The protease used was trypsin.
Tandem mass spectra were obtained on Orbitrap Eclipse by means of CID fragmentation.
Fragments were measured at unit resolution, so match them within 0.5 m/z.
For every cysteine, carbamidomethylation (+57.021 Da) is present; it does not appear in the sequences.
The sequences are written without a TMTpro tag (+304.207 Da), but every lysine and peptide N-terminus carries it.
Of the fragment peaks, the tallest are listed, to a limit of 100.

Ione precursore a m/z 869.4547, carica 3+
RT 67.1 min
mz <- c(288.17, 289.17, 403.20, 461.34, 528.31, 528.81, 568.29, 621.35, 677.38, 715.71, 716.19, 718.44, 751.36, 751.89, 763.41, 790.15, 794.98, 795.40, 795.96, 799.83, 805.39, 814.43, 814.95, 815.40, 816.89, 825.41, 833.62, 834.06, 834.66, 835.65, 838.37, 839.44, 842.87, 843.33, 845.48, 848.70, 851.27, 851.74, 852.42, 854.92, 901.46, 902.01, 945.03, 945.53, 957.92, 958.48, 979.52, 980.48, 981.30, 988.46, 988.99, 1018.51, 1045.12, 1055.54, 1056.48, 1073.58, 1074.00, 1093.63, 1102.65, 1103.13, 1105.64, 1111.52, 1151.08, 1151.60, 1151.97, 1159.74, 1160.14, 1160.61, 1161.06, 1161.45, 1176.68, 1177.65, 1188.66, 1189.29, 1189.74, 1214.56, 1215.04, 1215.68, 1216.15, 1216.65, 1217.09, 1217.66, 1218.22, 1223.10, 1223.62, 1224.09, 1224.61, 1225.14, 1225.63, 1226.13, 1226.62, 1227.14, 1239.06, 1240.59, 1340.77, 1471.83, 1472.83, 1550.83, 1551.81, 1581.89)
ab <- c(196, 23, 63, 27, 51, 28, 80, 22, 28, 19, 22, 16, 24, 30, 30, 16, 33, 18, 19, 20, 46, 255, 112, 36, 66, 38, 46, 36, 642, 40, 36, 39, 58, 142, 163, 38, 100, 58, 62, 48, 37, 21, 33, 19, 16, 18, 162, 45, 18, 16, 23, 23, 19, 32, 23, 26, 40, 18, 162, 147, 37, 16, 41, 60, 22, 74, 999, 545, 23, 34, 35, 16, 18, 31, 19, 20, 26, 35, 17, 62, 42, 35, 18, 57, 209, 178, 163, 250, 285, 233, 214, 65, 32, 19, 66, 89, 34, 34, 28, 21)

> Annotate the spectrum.
y2+ 288.17
b2+ 461.34
b3+ 621.35
b5+ 763.41
b13++ 794.98
y7+ 805.39
y16++ or b14-H2O++ 814.43
b15-H2O++ or b15-NH3++ 843.33
b16++ 901.46
b17++ 945.03
b7+ 979.52
b7+ M+1 980.48
y10+ 1018.51
y21++ 1073.58
b20++ 1102.65
y11+ 1105.64
b21++ 1160.14
y12+ 1176.68
y12+ M+1 1177.65
b9-NH3+ 1215.68
b22++ 1216.65
y15+ 1471.83
y15+ M+1 1472.83

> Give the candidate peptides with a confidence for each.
{"GVCAATDRPVVASGGVSSLDDLR": "almost certain"}

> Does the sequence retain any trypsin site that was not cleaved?
Zero.

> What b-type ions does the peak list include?
b2, b3, b5, b7, b13, b16, b17, b20, b21 and b22.